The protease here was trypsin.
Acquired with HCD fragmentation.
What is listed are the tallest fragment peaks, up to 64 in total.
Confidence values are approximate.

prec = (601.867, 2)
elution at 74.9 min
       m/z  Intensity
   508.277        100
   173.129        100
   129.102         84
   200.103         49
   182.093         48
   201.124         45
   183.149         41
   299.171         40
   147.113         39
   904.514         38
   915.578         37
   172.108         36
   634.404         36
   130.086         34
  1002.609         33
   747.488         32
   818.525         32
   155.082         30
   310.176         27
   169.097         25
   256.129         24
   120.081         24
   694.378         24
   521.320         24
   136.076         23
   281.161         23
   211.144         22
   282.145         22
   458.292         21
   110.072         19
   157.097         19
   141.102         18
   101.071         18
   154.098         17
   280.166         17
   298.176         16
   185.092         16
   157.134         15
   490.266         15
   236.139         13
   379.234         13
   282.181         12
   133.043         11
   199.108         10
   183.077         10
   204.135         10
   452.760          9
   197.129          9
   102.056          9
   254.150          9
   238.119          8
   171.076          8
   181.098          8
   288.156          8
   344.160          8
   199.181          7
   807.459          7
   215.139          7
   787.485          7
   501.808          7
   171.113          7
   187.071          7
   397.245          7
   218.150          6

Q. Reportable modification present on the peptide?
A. No reportable modification.

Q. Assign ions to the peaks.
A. 147.113 y1, 521.320 y4, 634.404 y5, 747.488 y6, 818.525 y7, 915.578 y8, 458.292 y8++, 1002.609 y9, 501.808 y9++, 201.124 b2, 288.156 b3, 129.102 y1-H2O, 130.086 y1-NH3, 173.129 a2, 238.119 internal SPA-H2O, 256.129 internal SPA, 282.181 internal PAL, 120.081 immonium F

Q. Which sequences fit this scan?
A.
1. TVSPALIARFK (99%)
Probably mixed in: QAVPISVPTYK, 2+, precursor 601.85. Ions: 200.103 b2, 299.171 b3, 310.176 y2, 508.277 y4, 694.378 y6, 807.459 y7, 904.514 y8